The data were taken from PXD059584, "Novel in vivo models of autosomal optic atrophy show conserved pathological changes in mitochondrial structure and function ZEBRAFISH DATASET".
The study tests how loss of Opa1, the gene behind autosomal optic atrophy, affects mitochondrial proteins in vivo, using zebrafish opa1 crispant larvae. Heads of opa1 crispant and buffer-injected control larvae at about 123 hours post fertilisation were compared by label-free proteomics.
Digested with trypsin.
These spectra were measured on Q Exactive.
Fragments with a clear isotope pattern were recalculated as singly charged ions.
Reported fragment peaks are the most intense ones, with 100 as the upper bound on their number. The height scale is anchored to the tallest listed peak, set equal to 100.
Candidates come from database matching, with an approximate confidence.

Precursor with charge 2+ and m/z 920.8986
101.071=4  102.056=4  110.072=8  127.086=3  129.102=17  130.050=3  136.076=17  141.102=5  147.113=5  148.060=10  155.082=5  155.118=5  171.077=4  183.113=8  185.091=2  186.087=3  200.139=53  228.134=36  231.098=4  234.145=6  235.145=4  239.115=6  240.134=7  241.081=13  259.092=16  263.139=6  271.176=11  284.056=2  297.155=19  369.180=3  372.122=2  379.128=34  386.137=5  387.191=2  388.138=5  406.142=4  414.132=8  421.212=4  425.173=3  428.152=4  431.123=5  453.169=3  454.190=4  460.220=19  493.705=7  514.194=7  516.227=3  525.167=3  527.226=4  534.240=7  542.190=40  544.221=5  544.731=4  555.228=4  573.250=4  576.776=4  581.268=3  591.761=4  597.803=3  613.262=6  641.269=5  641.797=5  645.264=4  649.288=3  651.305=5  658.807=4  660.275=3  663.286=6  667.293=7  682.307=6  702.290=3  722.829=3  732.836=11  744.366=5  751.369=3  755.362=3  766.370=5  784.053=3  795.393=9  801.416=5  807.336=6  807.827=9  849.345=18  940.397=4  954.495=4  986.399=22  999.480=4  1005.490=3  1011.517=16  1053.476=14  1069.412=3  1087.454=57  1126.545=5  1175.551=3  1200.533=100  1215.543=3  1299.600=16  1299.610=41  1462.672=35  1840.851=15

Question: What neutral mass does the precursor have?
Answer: M = (m/z − 1.00728) × 2 = 1839.783 Da.

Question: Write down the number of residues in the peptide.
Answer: The peptide is 15 residues long.

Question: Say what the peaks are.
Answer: 102.056 Imm-E, 110.072 Imm-H, 130.050 y1-H2O, 136.076 Imm-Y, 148.060 y1, 200.139 a2, 228.134 b2, 235.145 int YV-CO, 239.115 int TH, 259.092 y2-H2O, 263.139 int YV, 379.128 b3, 388.138 y3-H2O, 406.142 y3, 414.132 int C[Trioxidation]YV, 425.173 y7^2, 428.152 int IC[Trioxidation]Y, 453.169 int HGEE, 493.705 y8^2, 514.194 a4, 516.227 y4-H2O, 525.167 b4-NH3, 534.240 y4, 542.190 b4, 544.221 y9^2, 591.761 y10-H2O^2, 613.262 a5, 641.269 b5, 641.797 y11-NH3^2, 645.264 y5-H2O, 663.286 y5, 722.829 y12-H2O^2, 807.336 y13^2, 849.345 y7, 986.399 y8, 1087.454 y9, 1200.533 y10, 1299.610 y11, 1462.672 y12

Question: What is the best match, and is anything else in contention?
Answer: NIC[Trioxidation]YVITHGEEKEEE - 90%

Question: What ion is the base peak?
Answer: At m/z 1200.533 the ion is y10, which denotes the last 10 residues (ITHGEEKEEE), charge 1+.

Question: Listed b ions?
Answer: b2, b3, b4 and b5.

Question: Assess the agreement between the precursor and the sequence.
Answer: Since the calculated m/z is 920.8989, the error works out to -0.3 ppm.